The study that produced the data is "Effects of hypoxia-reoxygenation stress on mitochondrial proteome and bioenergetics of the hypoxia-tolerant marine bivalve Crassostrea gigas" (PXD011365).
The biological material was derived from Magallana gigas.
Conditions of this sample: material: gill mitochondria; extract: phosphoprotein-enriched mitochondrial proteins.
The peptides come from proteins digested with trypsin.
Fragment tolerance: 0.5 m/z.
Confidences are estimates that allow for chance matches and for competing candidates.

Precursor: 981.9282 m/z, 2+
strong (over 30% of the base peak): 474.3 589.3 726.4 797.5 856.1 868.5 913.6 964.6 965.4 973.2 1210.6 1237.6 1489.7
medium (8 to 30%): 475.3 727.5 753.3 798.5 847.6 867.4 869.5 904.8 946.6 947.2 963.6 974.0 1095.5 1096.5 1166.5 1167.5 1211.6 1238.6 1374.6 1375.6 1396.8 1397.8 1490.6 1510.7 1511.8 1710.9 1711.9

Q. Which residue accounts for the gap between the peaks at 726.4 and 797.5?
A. Gap: 71.1 | Match: alanine (A) | Residue mass: 71.0

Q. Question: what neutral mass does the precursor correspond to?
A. Using (m/z − 1.00728) × 2, the mass is 1961.842 Da.

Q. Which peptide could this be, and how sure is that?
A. HDAENGENDIAAHDIGER 0.99

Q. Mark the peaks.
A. 474.3 = y4, 475.3 = y4 isotope, 589.3 = y5, 726.4 = y6, 727.5 = y6 isotope, 753.3 = b7, 797.5 = y7, 798.5 = y7 isotope, 856.1 = y16++, 867.4 = b8, 868.5 = y8, 869.5 = y8 isotope, 913.6 = y17++, 963.6 = y9-H2O, 973.2 = precursor-H2O++, 1095.5 = b10, 1166.5 = b11, 1167.5 = b11 isotope, 1210.6 = y11, 1211.6 = y11 isotope, 1237.6 = b12, 1238.6 = b12 isotope, 1374.6 = b13, 1396.8 = y13, 1397.8 = y13 isotope, 1489.7 = b14, 1490.6 = b14 isotope, 1510.7 = y14, 1511.8 = y14 isotope, 1710.9 = y16, 1711.9 = y16 isotope

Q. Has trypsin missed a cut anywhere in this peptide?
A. It has none.

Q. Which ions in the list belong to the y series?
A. y4, y5, y6, y7, y8, y11, y13, y14, y16 and y17.

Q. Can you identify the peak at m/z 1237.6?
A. The signal at m/z 1237.6 corresponds to b12, namely the first 12 residues (HDAENGENDIAA), charge 1+.

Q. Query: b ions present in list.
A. b7, b8, b10, b11, b12, b13 and b14.